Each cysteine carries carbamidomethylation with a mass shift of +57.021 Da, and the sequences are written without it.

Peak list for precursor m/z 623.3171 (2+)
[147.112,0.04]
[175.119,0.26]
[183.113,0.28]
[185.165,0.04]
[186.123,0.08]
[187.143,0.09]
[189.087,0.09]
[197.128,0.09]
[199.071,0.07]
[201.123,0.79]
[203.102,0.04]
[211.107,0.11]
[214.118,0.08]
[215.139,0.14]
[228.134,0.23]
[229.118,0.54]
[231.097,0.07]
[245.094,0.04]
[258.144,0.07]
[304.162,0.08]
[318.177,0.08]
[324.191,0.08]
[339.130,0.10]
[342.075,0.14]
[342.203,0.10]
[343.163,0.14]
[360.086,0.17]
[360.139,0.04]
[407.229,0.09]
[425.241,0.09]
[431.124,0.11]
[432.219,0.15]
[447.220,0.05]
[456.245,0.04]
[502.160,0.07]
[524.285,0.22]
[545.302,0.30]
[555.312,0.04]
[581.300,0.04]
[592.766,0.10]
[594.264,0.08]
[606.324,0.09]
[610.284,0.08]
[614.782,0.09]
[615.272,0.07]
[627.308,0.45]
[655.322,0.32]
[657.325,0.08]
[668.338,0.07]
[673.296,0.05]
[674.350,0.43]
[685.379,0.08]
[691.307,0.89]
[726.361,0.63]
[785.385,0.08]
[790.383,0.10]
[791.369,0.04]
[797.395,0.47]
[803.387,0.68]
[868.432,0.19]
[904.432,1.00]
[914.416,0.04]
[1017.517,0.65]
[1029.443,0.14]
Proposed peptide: EVLTEELQER (confidence 99%)
Modified residues: none
Explained intensity: 48%
Bond coverage: 8 of 9
Protein's organism: Bdellovibrio bacteriovorus
Order taken from the database: E1-V2
Labelled peaks:
- 175.119: y1 +R
- 304.162: y2 +E
- 432.219: y3 +Q
- 545.302: y4 +L
- 674.350: y5 +E
- 803.387: y6 +E
- 904.432: y7 +T
- 1017.517: y8 +L
- 229.118: b2 +EV
- 342.203: b3 +L
- 657.325: y5-NH3
- 785.385: y6-H2O
- 211.107: b2-H2O
- 324.191: b3-H2O
- 425.241: b4-H2O
- 201.123: a2
- 187.143: int LT-CO
- 197.128: int LT-H2O
- 203.102: int TE-CO
- 215.139: int LT
- 231.097: int TE
- 360.139: int TEE

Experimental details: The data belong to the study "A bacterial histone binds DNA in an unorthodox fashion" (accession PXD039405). Sample details: organism: Bdellovibrio bacteriovorus; material: cells; extract: whole cell extract; method: Q Exactive, HCD, 120 min gradient. The protease here was trypsin. The method of fragmentation was HCD.